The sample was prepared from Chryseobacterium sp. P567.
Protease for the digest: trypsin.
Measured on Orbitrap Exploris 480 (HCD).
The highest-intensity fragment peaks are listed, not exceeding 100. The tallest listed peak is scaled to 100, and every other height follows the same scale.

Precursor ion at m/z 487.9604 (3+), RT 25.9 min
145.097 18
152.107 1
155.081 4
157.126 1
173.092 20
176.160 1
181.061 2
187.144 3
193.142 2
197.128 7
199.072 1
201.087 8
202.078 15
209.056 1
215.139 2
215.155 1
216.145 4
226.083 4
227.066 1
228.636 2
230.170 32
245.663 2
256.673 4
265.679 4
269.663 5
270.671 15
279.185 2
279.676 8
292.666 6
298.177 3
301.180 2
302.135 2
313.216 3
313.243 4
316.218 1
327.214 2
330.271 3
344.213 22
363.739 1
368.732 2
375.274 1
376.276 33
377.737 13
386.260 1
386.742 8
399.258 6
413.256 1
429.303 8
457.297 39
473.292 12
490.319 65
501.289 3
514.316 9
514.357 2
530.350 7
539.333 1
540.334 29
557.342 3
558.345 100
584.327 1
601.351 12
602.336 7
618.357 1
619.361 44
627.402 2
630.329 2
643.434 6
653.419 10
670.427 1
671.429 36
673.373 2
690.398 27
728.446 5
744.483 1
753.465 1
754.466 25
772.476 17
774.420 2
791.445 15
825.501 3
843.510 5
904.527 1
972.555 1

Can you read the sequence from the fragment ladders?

Precursor m/z 487.9604, charge 3+, neutral mass 1460.859 Da.

y-ion ladder, read starting at the C-terminus, from H2O plus a proton (19.018):
y1 376.276: +357.258 = K(+229.16)
y2 490.319: +114.043 = N
y3 619.361: +129.042 = E
y4 690.398: +71.037 = A
y5 791.445: +101.047 = T
y6 904.527: +113.082 = L/I
The whole peptide (MH+) lies 557.34 above the last y ion, matching an unassigned stretch

b ladder, starting at 1.007 for a proton, read from the N-terminus:
b1 344.213: +343.206 = N with the terminal +229.16
b2 457.297: +113.084 = L/I
b3 558.345: +101.048 = T
b4 671.429: +113.084 = L/I
b5 772.476: +101.047 = T
b6 843.510: +71.034 = A
b7 972.555: +129.045 = E
MH+ less water exceeds the last b ion by 471.30, corresponding to a gap that could be K(+229.16) + N

The peptide comes out as [TMT6plex]-NLTITAENK[TMT6plex], calculated mass 1460.860 Da. The steps do not tell L from I, so the letters chosen there are not shown by the ladders.

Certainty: very strong
Identified fragments: 145.097 (int. TA-CO); 155.081 (int. TA-H2O); 173.092 (int. TA); 187.144 (int. LT-CO); 197.128 (int. LT-H2O); 201.087 (int. AE); 215.139 (int. LT); 230.170 (cleaved tag); 245.663 (y2^2); 301.180 (y3-H2O^2); 302.135 (int. TAE); 316.218 (a1); 344.213 (b1); 376.276 (y1); 429.303 (a2); 457.297 (b2); 473.292 (y2-NH3); 490.319 (y2); 530.350 (a3); 540.334 (b3-H2O); 558.345 (b3); 601.351 (y3-H2O); 602.336 (y3-NH3); 619.361 (y3); 643.434 (a4); 653.419 (b4-H2O); 671.429 (b4); 673.373 (y4-NH3); 690.398 (y4); 744.483 (a5); 754.466 (b5-H2O); 772.476 (b5); 774.420 (y5-NH3); 791.445 (y5); 825.501 (b6-H2O); 843.510 (b6); 904.527 (y6); 972.555 (b7)